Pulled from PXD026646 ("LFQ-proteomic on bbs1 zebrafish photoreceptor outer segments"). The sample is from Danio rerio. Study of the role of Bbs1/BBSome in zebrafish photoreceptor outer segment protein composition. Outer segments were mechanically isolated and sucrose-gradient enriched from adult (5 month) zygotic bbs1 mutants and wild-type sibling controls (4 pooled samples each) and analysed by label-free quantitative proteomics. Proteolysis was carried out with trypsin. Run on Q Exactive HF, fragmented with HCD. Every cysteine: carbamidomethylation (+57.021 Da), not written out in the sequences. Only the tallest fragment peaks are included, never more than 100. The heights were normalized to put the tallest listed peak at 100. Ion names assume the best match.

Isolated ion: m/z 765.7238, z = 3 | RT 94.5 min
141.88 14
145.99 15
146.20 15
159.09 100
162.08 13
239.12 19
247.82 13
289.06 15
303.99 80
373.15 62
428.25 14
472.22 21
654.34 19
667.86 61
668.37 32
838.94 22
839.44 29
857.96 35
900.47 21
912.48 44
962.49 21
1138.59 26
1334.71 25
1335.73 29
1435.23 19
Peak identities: Imm-W 159.09, b3 373.15, b4 472.22, y13^2 667.86, y17^2 838.94, y17^2 13C 839.44, y18^2 912.48, y11 1138.59, y13 1334.71
Leading candidate: DAWVFGGIDPVSGAAVVHENVR [very likely]
Mods: none
Mass error: +2.3 ppm
Matched intensity: 51%
Protein: Glutamate carboxypeptidase 2 (naalad2, Q7ZUD9)
Position in protein: 366-387
Residues whose order the peaks leave open: D1-W3, G6-D9, P10-V11, S12-R22